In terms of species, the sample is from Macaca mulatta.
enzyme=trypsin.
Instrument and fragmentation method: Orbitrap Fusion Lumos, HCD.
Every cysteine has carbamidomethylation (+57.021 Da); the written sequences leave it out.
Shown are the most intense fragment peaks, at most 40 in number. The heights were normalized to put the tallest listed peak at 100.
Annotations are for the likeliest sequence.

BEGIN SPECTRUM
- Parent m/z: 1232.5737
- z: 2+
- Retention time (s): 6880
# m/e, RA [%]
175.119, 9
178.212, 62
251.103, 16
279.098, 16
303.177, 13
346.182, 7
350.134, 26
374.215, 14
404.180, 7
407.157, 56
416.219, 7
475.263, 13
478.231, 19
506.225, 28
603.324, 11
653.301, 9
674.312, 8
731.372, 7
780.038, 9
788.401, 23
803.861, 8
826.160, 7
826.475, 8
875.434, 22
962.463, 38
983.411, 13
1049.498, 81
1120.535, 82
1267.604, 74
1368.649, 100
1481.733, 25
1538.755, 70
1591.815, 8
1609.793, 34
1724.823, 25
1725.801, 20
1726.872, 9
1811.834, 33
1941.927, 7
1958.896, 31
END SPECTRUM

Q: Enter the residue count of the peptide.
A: Residue count: 24.

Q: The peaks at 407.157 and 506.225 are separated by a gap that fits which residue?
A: Peak-to-peak difference 99.068; matches valine (V), residue mass 99.068.

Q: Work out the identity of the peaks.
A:
ion	m/z
y_1	175.119
a_2	251.103
b_2	279.098
y_2	303.177
b_3	350.134
y_3	374.215
b_4	407.157
y_4	475.263
a_5	478.231
b_5	506.225
y_5	603.324
y_7	788.401
y_8	875.434
y_9	962.463
b_10	983.411
y_10	1049.498
y_11	1120.535
y_12	1267.604
y_13	1368.649
y_14	1481.733
y_15	1538.755
y_16	1609.793
y_17	1724.823

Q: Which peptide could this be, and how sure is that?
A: {"DYAGVFSDAGLTFASSSGQQTAQR": 0.99}